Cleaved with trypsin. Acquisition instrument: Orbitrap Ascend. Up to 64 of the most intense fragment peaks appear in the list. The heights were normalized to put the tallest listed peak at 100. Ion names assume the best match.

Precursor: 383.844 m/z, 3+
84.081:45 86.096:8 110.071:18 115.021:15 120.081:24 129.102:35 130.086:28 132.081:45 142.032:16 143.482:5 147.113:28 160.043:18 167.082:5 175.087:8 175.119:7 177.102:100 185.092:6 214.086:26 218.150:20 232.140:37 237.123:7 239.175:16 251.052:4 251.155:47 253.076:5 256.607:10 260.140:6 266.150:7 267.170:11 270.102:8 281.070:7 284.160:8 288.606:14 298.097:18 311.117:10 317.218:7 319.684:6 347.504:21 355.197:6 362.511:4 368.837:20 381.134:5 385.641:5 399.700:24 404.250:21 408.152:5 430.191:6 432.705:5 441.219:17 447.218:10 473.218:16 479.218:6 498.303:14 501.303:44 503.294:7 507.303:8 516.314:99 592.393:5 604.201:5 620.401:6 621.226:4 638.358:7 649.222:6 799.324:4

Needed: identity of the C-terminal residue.
Residue: lysine (K).

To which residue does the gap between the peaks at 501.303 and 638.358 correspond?
Observed difference: 137.055. Matching residue: histidine (H). Residue mass: 137.059.

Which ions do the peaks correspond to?
147.113 y1 +K, 218.150 y2 +A, 317.218 y3 +V, 404.250 y4 +S, 501.303 y5 +P, 251.155 y5(2+), 638.358 y6 +H, 319.684 y6(2+), 399.700 y7(2+) +C[Carbamidomethyl], 473.218 y8(2+) +M[Oxidation], 649.222 b4, 129.102 y1-H2O, 130.086 y1-NH3, 441.219 y8-CH4SO(2+), 408.152 b6-H2O(2+), 177.102 a1, 621.226 a4, 362.511 parent-CH4SO(3+), 266.150 internal PSV-H2O, 284.160 internal PSV, 355.197 internal PSVA, 84.081 immonium K-NH3, 110.071 immonium H, 120.081 immonium F

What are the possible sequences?
1. [Carbamidomethyl]-FM[Oxidation]C[Carbamidomethyl]HPSVAK - 85%

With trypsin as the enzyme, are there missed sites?
Zero missed sites.

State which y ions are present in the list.
y1, y2, y3, y4, y5, y6, y7 and y8.